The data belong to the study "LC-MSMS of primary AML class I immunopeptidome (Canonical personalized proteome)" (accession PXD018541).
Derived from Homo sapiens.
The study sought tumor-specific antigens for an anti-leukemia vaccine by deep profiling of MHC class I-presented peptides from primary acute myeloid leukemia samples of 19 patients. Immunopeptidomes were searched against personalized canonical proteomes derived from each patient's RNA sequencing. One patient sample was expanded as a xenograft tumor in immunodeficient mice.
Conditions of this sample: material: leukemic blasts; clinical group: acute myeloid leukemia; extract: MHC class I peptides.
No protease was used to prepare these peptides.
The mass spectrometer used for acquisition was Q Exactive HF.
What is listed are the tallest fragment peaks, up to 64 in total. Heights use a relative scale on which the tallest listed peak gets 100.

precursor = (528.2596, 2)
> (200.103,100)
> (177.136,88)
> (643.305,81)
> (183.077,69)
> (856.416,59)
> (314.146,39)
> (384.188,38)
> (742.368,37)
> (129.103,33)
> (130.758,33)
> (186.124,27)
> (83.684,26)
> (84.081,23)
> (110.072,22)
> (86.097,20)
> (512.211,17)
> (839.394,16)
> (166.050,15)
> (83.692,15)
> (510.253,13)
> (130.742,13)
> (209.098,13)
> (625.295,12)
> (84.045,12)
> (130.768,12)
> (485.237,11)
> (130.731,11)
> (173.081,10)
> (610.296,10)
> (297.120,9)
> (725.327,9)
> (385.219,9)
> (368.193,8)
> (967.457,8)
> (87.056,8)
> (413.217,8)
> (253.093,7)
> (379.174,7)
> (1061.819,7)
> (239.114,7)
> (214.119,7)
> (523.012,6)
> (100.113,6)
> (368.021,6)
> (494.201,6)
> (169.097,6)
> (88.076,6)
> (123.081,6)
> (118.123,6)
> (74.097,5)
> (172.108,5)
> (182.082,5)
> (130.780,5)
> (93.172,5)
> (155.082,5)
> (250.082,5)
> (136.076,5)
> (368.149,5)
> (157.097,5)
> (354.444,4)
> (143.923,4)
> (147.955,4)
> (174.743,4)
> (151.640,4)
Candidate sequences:
1) AQNVGTTHDL	very high
Calculated mass: 1054.5043 Da; Precursor error: +0.3 ppm; Intensity explained: 60%; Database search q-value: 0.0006; Organism: Homo sapiens; Order taken from the database: A1-Q2, G5-T6, H8-L10
What each peak is: [(200.103, "b2"), (643.305, "y6"), (183.077, "b2-NH3"), (856.416, "y8"), (314.146, "b3"), (384.188, "y3"), (742.368, "y7"), (129.103, "internal VG-CO"), (186.124, "internal NV-CO"), (110.072, "imm(H)"), (86.097, "imm(L/I)"), (839.394, "y8-NH3"), (625.295, "y6-H2O"), (84.045, "imm(Q-NH3)"), (485.237, "y4"), (297.120, "b3-NH3"), (385.219, "a4"), (967.457, "y9-NH3"), (87.056, "imm(N)"), (413.217, "b4"), (253.093, "internal HD"), (239.114, "internal TH"), (214.119, "internal NV"), (172.108, "a2"), (157.097, "internal VG")]